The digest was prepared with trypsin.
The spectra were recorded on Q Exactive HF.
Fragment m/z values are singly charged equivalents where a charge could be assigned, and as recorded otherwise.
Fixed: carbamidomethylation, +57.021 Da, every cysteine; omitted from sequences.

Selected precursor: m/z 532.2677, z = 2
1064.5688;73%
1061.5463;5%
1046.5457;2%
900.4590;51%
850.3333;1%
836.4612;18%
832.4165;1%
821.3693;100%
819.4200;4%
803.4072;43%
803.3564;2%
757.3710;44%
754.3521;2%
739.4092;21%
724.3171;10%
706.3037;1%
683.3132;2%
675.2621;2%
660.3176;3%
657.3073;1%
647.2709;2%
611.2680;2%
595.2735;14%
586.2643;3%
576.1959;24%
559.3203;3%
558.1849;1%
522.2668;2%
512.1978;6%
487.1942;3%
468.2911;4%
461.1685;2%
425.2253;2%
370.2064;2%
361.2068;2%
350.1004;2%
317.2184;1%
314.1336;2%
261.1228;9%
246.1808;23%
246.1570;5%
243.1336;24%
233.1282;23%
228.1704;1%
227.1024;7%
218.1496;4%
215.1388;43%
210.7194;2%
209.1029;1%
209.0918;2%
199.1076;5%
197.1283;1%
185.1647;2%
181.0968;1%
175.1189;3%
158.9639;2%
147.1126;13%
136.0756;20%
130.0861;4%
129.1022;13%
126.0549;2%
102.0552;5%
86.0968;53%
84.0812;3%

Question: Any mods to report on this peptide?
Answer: Yes - oxidation on M4.

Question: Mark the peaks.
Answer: y1 +K = 147.1126, y2 +A = 218.1496, y3 +V = 317.2184, y5 +NQ = 559.3203, y7 +PM[Oxidation] = 803.4072, y8 +P = 900.4590, b2 +YP = 261.1228, y1-H2O = 129.1022, y1-NH3 = 130.0861, y7-CH4SO = 739.4092, y8-CH4SO = 836.4612, b6-CH4SO = 683.3132, a2 = 233.1282, PM[Oxidation]NQ internal = 487.1942, PM[Oxidation]NQV internal = 586.2643, immonium K-NH3 = 84.0812, immonium Y = 136.0756

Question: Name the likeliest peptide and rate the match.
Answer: YPPM[Oxidation]NQVAK, 99%

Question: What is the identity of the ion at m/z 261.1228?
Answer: The signal at m/z 261.1228 is annotated b2: the first 2 residues (YP), charge 1+.

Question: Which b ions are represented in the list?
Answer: b2.

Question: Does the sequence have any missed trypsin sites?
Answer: Missed sites: 0.